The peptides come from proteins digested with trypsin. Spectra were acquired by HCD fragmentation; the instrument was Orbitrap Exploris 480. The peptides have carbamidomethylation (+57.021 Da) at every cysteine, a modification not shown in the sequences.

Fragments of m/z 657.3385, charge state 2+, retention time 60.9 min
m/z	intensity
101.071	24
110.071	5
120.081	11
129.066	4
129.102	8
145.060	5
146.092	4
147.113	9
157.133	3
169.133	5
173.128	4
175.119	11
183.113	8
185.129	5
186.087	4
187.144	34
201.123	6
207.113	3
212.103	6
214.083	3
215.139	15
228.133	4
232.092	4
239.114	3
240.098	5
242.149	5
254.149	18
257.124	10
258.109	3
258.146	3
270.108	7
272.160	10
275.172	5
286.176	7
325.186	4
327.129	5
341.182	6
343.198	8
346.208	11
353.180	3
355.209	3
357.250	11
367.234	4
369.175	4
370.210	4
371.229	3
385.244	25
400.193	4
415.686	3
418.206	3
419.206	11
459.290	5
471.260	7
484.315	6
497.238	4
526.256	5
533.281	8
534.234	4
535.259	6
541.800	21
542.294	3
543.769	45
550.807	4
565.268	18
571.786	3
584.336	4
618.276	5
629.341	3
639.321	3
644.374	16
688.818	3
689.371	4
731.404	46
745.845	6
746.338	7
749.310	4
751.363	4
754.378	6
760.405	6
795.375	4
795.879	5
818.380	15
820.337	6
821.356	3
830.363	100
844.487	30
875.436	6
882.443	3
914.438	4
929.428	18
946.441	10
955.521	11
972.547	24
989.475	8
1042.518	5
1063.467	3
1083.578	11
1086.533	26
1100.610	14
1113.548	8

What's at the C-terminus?
R = arginine.

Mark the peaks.
- a2, 173.128
- y1, 175.119
- b2-H2O, 183.113
- internal-GGA, 186.087
- b2, 201.123
- b3-H2O, 254.149
- b3, 272.160
- internal-TAL, 286.176
- a4, 357.250
- b4-H2O, 367.234
- b4, 385.244
- y8++, 415.686
- b5, 484.315
- y6, 618.276
- y8, 830.363
- y9, 929.428
- y10, 1042.518
- y11, 1113.548

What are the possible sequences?
VTALVPDEEGGAR - secure, 99%
Probable co-eluting peptide: TLQQLSGQIAQK [z=2] - y1 147.113, b2 215.139, y2 275.172, b3 343.198, y3 346.208, y4 459.290, b5 584.336, y6 644.374, y7 731.404, y8 844.487, y9 972.547, y10 1100.610